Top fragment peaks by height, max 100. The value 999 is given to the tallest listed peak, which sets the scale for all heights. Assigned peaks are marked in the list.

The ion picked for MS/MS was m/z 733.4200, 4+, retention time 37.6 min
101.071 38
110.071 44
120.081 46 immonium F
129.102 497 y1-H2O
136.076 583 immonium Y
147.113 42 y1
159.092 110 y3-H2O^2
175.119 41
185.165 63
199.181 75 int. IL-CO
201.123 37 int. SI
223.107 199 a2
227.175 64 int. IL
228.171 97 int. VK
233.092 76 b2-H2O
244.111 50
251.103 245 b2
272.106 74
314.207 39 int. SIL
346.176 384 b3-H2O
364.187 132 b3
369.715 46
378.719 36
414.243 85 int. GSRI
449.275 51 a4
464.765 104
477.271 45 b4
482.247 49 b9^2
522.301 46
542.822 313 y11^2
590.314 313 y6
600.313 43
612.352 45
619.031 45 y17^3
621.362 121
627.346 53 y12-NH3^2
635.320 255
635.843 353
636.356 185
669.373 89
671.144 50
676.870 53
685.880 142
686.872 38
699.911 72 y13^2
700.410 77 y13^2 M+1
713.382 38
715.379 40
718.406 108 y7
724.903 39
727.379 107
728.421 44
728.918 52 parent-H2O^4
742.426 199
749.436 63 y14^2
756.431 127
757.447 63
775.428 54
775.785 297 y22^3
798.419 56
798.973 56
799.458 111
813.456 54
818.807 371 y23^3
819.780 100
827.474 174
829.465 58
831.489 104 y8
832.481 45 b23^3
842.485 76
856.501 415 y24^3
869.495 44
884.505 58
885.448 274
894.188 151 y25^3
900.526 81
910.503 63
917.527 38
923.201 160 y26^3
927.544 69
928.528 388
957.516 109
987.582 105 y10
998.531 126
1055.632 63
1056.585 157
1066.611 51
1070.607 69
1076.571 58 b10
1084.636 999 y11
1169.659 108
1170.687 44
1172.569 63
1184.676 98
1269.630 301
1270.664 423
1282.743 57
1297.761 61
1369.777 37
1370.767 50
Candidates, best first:
1. YSILEGGSRIPFIVKWPGVIKPGTTSK: 0.99
Chemical formula: C138H220N34O36; Monoisotopic mass: 2929.6429 Da; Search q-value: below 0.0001; From protein: Sulfatase (Amuc_0121, B2ULS2); Species: Akkermansia muciniphila; Precursor neutral mass: 2929.651 Da; Residues the ladder does not order: G6-R9, P11-I13, K15-W16, G18-V19, P22-G23, T24-S26

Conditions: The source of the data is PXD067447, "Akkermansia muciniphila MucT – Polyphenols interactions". The sample was sourced from Akkermansia muciniphila ATCC BAA-835. Conditions of this sample: strain: MucT (ATCC BAA-835); material: cells; medium: basal medium; treatment: vehicle control; time: 21 h. Cleaved with trypsin. The measurements used Orbitrap Exploris 480 as the mass spectrometer and HCD for fragmentation.